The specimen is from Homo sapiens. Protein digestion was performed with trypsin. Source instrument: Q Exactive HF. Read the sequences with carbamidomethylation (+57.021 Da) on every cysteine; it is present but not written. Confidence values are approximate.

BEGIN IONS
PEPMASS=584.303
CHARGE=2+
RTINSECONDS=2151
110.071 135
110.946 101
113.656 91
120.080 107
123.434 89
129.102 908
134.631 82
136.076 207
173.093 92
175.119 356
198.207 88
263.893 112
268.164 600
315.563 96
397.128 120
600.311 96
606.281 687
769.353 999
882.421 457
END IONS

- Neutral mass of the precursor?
  It comes to 1166.591 Da, via (m/z − 1.00728) × 2.

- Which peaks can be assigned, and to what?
  y7 at 769.353 | y6 at 606.281 | b3-H2O at 268.164 | y8 at 882.421 | y1 at 175.119 | imm. Y at 136.076 | b2 at 173.093

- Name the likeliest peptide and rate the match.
  ATILYGSETGR
Confidence in the match: 99%
Other contenders: none close

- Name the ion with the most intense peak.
  m/z 769.353 is labelled y7, which refers to the last 7 residues (YGSETGR), charge 1+.

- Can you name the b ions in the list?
  b2.